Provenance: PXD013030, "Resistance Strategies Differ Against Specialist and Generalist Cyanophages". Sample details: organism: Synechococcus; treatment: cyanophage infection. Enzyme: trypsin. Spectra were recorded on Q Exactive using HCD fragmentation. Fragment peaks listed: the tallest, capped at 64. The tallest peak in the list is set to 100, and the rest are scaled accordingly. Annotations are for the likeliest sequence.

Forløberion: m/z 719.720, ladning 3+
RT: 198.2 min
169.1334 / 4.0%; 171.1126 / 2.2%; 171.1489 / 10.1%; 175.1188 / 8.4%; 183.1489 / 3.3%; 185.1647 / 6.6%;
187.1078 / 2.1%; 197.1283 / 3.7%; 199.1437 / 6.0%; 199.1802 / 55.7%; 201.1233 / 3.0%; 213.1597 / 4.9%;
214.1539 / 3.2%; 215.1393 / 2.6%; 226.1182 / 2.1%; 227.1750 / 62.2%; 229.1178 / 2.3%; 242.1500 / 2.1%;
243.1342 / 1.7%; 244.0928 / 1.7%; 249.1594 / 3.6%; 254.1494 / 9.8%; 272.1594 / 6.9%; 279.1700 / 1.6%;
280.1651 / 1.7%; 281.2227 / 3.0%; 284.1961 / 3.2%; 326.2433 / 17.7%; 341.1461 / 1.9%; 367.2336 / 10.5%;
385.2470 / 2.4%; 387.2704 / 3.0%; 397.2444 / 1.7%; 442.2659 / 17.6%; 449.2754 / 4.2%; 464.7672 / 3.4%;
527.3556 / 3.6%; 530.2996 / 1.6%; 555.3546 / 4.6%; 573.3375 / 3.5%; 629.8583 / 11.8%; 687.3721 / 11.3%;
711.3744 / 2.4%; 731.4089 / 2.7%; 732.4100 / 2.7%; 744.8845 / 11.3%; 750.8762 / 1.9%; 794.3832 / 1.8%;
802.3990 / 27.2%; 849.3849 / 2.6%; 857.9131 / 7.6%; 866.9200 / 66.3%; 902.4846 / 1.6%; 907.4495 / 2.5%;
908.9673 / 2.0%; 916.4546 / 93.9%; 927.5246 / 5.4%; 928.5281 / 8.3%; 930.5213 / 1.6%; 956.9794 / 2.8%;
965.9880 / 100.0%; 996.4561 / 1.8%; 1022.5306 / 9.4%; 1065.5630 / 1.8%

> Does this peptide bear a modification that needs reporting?
No.

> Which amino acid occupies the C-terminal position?
R = arginine.

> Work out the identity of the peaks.
| m/z | ion |
|---|---|
| 175.12 | y1 +R |
| 387.27 | y3 +VL |
| 573.34 | y5 +GE |
| 902.48 | y8 +ETV |
| 629.86 | y11++ +SIR |
| 687.37 | y12++ +D |
| 744.88 | y13++ +D |
| 802.40 | y14++ +D |
| 866.92 | y15++ +E |
| 916.45 | y16++ +V |
| 965.99 | y17++ +V |
| 1022.53 | y18++ +L |
| 227.18 | b2 +LL |
| 326.24 | b3 +V |
| 857.91 | y15-H2O++ |
| 907.45 | y16-H2O++ |
| 956.98 | y17-H2O++ |
| 199.18 | a2 |
| 171.15 | internal VV-CO |
| 185.16 | internal LV-CO |
| 199.14 | internal VV |
| 201.12 | internal SI |
| 213.16 | internal LV |
| 229.12 | internal VE |

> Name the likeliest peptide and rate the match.
LLVVEDDDSIRETVGEVLR
Match confidence: 99%
Not ruled out: none found